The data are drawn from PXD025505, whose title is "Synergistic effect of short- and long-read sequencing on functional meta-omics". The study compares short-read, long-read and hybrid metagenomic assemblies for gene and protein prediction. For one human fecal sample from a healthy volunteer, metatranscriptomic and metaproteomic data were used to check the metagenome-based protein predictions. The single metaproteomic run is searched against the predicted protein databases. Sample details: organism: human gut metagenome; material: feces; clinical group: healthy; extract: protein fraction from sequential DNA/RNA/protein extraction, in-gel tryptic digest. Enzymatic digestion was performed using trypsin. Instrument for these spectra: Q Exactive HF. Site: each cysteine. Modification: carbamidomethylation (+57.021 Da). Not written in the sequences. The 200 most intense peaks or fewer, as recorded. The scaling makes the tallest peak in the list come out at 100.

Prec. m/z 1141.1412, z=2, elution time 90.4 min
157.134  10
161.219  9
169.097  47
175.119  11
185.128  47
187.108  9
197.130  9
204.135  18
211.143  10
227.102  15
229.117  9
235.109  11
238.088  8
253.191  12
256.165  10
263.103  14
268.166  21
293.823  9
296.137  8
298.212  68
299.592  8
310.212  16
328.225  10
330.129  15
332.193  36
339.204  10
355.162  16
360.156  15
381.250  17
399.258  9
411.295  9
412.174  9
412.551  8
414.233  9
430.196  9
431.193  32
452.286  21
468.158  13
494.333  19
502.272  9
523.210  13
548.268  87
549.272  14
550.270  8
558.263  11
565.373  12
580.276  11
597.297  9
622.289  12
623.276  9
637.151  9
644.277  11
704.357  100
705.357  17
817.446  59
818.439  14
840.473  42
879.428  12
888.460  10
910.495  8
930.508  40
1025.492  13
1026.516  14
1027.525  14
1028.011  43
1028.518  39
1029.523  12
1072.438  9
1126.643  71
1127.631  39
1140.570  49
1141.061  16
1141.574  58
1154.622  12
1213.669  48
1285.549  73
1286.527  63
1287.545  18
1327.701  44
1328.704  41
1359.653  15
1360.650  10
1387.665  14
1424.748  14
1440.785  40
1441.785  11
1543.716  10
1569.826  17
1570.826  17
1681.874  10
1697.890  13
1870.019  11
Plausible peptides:
* AILLTAQELNSPVILGVSEGAGK selected as M+1 90%
Modifications: none
Molecular formula: C101H174N26O33
Ions assigned: 704.357: y8+, 548.268: y6+, 1126.643: y12+, 298.212: b3+, 817.446: y9+, 1213.669: y13+, 185.128: b2+, 1327.701: y14+, 840.473: b8+, 1328.704: y14+ 13C, 930.508: y10+, 1440.785: y15+, 332.193: y4+, 494.333: b5-H2O+, 204.135: y2+, 1569.826: y16+, 705.357: y8+ 13C, 1570.826: y16+ 13C, 310.212: internal PVI, 549.272: y6+ 13C, 1697.890: y17+, 1154.622: b11+, 565.373: b6-H2O+, 1441.785: y15+ 13C, 1870.019: y19+, 157.134: a2+, 411.295: b4+, 399.258: internal LLTA, 187.108: y2-NH3+, 414.233: internal LTAQ, 197.130: internal PV, 550.270: y6+ 13C2